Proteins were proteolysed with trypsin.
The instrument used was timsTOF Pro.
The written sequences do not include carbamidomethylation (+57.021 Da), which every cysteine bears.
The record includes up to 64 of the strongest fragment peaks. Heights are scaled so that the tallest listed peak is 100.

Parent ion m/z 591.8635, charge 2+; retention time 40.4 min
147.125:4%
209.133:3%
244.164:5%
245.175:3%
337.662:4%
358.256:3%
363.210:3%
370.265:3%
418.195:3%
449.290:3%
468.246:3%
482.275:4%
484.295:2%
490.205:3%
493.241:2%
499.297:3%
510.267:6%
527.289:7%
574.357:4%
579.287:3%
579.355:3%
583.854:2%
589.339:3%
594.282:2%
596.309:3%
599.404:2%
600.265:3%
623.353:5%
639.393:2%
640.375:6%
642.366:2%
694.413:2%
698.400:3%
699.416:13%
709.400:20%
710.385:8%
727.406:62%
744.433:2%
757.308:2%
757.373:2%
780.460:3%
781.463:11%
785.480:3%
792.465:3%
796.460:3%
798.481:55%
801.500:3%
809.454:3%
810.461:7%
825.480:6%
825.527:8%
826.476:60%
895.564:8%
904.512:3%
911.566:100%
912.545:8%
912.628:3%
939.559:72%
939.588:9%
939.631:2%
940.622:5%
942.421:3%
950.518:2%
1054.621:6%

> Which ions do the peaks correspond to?
y2 +PK	244.164
y7	785.480
b4	527.289
b5 +L	640.375
b6 +S	727.406
b7 +V	826.476
b8 +L	939.559
b4-NH3	510.267
b5-NH3	623.353
b6-H2O	709.400
b6-NH3	710.385
b7-NH3	809.454
a4	499.297
a6	699.416
a7	798.481
a8	911.566

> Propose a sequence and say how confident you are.
* RLQELSVLPK | high

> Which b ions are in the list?
b4, b5, b6, b7 and b8.